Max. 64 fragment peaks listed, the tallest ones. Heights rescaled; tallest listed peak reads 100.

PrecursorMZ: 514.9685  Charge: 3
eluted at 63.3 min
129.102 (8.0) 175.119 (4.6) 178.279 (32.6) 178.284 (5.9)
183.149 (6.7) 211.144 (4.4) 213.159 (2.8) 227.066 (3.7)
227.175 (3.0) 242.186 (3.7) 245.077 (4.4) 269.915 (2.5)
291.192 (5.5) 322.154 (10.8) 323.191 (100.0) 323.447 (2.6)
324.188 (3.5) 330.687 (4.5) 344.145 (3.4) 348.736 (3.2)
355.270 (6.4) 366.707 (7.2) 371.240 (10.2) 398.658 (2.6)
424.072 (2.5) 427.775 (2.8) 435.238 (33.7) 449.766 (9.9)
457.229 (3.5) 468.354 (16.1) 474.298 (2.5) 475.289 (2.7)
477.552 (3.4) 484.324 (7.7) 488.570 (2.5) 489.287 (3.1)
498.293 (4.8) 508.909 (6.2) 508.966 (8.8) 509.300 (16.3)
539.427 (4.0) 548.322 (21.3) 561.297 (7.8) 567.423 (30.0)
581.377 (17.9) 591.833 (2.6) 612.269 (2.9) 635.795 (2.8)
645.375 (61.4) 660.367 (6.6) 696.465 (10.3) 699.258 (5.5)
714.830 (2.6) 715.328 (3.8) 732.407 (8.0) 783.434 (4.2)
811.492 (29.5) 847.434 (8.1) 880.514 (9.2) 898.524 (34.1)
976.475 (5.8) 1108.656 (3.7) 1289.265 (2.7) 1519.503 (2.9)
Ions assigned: 175.119 is y1, 322.154 is y2, 435.238 is y3, 548.322 is y4, 645.375 is y5, 323.191 is y5 2+, 732.407 is y6, 366.707 is y6 2+, 847.434 is y7, 976.475 is y8, 242.186 is b2, 355.270 is b3, 468.354 is b4, 567.423 is b5, 696.465 is b6, 348.736 is b6 2+, 811.492 is b7, 898.524 is b8, 449.766 is b8 2+, 498.293 is b9 2+, 1108.656 is b10, 371.240 is y3-CH4SO, 484.324 is y4-CH4SO, 581.377 is y5-CH4SO, 291.192 is y5-CH4SO 2+, 783.434 is y7-CH4SO, 880.514 is b8-H2O, 489.287 is b9-H2O 2+, 539.427 is a5, 508.966 is parent-H2O 3+, 183.149 is internal PL-CO, 211.144 is internal PL, 213.159 is internal IV, 227.066 is internal ED-H2O, 227.175 is internal LI, 245.077 is internal ED, 344.145 is internal VED, 457.229 is internal IVED
Possible peptides:
* KLIIVEDSPLLM[+15.9949]R, probability 99%
Modified residues: oxidation on M12 | Monoisotopic mass: 1541.8851 Da | Share of listed intensity explained: 78% | Backbone bonds with an ion: 11 of 12 | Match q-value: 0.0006 | Protein: Chemotaxis protein CheV (cheV, P37599) | Residues: 176-188 | Residues the ladder does not order: K1-L2

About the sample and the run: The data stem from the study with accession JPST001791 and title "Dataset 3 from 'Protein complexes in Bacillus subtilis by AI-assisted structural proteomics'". The sample originates from Bacillus subtilis subsp. subtilis str. 168. The digesting enzyme was trypsin. Mass spectrometer: Orbitrap Fusion Lumos.